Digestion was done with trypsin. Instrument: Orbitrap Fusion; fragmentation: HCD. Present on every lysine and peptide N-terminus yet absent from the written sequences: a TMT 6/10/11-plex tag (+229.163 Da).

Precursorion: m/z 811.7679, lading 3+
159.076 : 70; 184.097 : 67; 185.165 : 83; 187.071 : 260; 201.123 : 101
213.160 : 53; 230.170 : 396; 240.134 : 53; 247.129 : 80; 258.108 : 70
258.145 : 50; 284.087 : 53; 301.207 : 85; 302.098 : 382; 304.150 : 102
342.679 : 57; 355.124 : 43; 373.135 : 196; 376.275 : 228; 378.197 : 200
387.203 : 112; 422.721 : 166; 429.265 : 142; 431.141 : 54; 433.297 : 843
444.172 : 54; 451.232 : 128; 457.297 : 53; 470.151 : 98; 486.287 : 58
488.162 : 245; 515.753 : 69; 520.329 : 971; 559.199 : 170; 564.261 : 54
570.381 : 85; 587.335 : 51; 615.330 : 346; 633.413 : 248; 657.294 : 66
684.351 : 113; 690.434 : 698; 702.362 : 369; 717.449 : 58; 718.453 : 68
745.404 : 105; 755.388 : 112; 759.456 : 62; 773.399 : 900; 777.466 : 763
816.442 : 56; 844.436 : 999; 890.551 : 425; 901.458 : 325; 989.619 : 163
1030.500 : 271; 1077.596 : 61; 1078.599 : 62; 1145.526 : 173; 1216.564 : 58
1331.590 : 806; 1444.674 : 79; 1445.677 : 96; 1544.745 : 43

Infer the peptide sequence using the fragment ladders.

At charge 3+, a precursor m/z of 811.7679 gives a neutral mass of 2432.282 Da.

y series, read from the C-terminus, starting from water plus a proton (19.018):
y1 376.275: +357.257 = K(+229.16)
y2 433.297: +57.022 = G
y3 520.329: +87.032 = S
y4 633.413: +113.084 = L/I
y5 690.434: +57.021 = G
y6 777.466: +87.032 = S
y7 890.551: +113.085 = L/I
y8 989.619: +99.068 = V
Difference between MH+ and the last y ion: 1443.67 = an unresolved gap

In the b series, reading runs from the N-terminus and begins at a proton (1.007):
b1 301.207: +300.200 = A with the terminal +229.16
b2 429.265: +128.058 = Q
b3 486.287: +57.022 = G
b4 615.330: +129.043 = E
b5 702.362: +87.032 = S
b6 773.399: +71.037 = A
b7 844.436: +71.037 = A
b8 901.458: +57.022 = G
b9 1030.500: +129.042 = E
b10 1145.526: +115.026 = D
b11 1216.564: +71.038 = A
b12 1331.590: +115.026 = D
b13 1444.674: +113.084 = L/I

Match: AQGESAAGEDADIVISGLSGK, calculated mass 2432.280 Da. The ladders do not distinguish L from I.

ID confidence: confident
Peak labels: 376.275 y1, 433.297 y2, 520.329 y3, 633.413 y4, 690.434 y5, 777.466 y6, 890.551 y7, 989.619 y8, 301.207 b1, 429.265 b2, 486.287 b3, 615.330 b4, 702.362 b5, 773.399 b6, 844.436 b7, 901.458 b8, 1030.500 b9, 1145.526 b10, 1216.564 b11, 1331.590 b12, 1444.674 b13, 759.456 y6-H2O, 684.351 b5-H2O, 755.388 b6-H2O, 587.335 a4, 745.404 a6, 816.442 a7, 159.076 internal SA, 185.165 internal IV-CO, 187.071 internal GE, 201.123 internal IS, 213.160 internal IV, 240.134 internal ISG-H2O, 258.108 internal AGE, 258.145 internal ISG, 284.087 internal GED-H2O, 302.098 internal GED, 373.135 internal AGED, 431.141 internal EDAD, 230.170 intact tag, 1445.677 b13 isotope